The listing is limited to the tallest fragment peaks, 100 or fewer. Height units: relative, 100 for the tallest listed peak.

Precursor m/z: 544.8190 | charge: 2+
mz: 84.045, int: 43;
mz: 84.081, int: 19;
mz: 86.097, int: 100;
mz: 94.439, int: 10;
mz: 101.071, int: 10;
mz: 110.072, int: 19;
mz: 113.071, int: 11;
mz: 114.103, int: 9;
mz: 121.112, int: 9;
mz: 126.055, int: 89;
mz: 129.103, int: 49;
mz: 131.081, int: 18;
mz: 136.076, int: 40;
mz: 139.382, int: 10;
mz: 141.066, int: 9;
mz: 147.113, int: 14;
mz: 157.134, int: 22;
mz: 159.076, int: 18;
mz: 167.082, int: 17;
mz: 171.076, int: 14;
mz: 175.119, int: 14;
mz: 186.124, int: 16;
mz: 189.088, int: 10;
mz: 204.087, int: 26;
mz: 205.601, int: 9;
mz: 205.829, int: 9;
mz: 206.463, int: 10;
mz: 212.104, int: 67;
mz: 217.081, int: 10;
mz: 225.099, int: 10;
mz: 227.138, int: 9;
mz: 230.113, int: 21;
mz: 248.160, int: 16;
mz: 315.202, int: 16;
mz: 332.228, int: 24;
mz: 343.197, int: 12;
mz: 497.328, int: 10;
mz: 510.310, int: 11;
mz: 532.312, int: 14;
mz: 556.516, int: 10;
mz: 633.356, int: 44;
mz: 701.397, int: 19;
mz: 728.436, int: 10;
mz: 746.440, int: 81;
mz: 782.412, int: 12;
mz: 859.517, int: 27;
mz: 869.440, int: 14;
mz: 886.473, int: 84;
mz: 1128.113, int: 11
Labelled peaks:
147.113 y1+
332.228 y3+
532.312 y5+
633.356 y6+
746.440 y7+
859.517 y8+
159.076 b2+
230.113 b3+
343.197 b4+
129.103 y1-H2O+
315.202 y3-NH3+
728.436 y7-H2O+
141.066 b2-H2O+
212.104 b3-H2O+
131.081 a2+
186.124 GK internal
84.045 E-H2O immonium
84.081 K-NH3 immonium
86.097 L/I immonium
First choice: ASAILTAEGKK (almost certain)
Modified residues: none; Molecular formula: C47H85N13O16; Calculated monoisotopic mass: 1087.6237 Da; Matched intensity: 52%; Bond coverage: 7 of 10; Residues the ladder does not order: A1-S2, A7-E8, G9-K10

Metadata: The protease used was trypsin. Acquisition details: instrument Q Exactive, fragmentation HCD.